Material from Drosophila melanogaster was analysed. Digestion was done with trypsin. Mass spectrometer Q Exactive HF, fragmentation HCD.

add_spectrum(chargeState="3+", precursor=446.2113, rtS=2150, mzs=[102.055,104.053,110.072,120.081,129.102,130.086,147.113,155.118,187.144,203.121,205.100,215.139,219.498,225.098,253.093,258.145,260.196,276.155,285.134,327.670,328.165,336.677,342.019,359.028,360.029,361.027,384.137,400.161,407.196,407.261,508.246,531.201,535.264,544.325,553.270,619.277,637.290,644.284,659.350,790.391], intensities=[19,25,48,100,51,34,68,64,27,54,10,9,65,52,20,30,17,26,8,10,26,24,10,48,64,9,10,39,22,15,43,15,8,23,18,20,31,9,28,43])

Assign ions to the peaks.
102.055 immonium E; 104.053 immonium M; 110.072 immonium H; 120.081 immonium F; 129.102 y(1)-H2O; 130.086 y(1)-NH3; 147.113 y(1); 258.145 y(2)-H2O; 276.155 y(2); 407.196 y(3); 508.246 y(4); 535.264 b(5)-H2O; 553.270 b(5); 619.277 y(5)-H2O; 637.290 y(5)

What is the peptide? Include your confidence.
ISHNTFETMEK (0.99)

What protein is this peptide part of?
Ryanodine receptor (RyR, Q24498), residues 1281 to 1291.

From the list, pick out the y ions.
y1, y2, y3, y4 and y5.

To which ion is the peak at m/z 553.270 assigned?
Peak at m/z 553.270, assigned b(5): the first 5 residues (ISHNT), charge 1+.